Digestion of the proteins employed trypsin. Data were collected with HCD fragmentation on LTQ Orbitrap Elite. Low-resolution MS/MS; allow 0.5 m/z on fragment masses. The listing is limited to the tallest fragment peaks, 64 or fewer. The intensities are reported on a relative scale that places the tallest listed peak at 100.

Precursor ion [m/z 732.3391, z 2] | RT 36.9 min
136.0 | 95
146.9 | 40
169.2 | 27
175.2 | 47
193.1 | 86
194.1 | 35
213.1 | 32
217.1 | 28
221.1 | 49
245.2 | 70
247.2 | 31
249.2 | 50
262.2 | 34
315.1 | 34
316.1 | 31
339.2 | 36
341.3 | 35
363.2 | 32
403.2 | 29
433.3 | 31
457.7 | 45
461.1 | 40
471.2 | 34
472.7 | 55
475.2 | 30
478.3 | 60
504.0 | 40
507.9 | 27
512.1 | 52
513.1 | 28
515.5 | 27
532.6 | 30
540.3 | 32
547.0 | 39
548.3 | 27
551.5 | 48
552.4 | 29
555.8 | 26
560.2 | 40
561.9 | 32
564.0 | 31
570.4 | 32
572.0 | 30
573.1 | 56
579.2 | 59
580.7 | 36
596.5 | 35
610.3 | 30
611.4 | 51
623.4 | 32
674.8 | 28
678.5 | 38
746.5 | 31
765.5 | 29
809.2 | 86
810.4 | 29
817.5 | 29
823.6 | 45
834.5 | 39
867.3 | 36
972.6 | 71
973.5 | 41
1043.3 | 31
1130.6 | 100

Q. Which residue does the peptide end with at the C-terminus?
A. K, that is, lysine.

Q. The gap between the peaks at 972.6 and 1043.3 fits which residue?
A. Observed 70.7, residue mass 71.0, matched to alanine (A).

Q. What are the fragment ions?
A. 146.9 y1 +K | 262.2 y2 +D | 363.2 y3 +T | 478.3 y4 +D | 579.2 y5 +T | 678.5 y6 +V | 809.2 y7 +M | 972.6 y8 +Y | 1043.3 y9 +A | 1130.6 y10 +S | 221.1 b2 +GY | 403.2 b4-H2O | 193.1 a2 | 136.0 Imm-Y | 810.4 y7 isotope | 973.5 y8 isotope

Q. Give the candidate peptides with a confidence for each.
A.
  GYLSAYMVTDTDK (confident)

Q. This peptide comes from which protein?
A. Chaperonin GroEL (groEL, B8I5W0, Ruminiclostridium cellulolyticum), residues 196 to 208 (shared; other genes: 1).

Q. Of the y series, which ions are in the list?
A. y1, y2, y3, y4, y5, y6, y7, y8, y9 and y10.

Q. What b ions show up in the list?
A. b2.

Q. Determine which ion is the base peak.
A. Ion y10 is the peak at m/z 1130.6: the last 10 residues (SAYMVTDTDK), charge 1+.